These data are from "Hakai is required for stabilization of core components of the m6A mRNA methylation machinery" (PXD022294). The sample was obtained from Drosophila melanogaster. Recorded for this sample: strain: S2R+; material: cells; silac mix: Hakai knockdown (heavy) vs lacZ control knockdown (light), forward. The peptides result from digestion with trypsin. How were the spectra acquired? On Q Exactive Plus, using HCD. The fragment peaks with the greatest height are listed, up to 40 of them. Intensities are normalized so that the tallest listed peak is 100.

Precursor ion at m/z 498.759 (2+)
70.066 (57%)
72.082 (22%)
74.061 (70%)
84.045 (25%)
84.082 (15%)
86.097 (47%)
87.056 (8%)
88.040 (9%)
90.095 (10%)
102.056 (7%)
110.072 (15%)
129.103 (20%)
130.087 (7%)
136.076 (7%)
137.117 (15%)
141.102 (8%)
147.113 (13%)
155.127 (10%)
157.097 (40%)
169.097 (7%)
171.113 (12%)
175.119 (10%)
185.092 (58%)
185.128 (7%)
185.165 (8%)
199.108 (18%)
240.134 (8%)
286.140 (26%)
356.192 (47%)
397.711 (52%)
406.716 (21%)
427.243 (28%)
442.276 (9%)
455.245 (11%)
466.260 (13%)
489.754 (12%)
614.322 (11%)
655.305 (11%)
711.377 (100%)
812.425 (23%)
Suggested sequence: SPTPGDLSSK(+8), probability 0.99
Modified residues: a heavy SILAC label on K10
Molecular formula: C35[13C]6H69N9[15N]2O17
Calculated monoisotopic mass: 995.5015 Da
Intensity explained: 72%
Bonds covered: 6 of 9
Order not fixed by the main ion series: G5-D6, L7-S9
Ions assigned: 155.127 [y1]; 442.276 [y4]; 614.322 [y6]; 711.377 [y7]; 356.192 [y7++]; 812.425 [y8]; 406.716 [y8++]; 455.245 [y9++]; 185.092 [b2]; 286.140 [b3]; 137.117 [y1-H2O]; 397.711 [y8-H2O++]; 157.097 [a2]; 489.754 [p-H2O++]; 171.113 [internal PT-CO]; 199.108 [internal PT]; 70.066 [imm(P)]; 74.061 [imm(T)]; 86.097 [imm(L/I)]; 88.040 [imm(D)]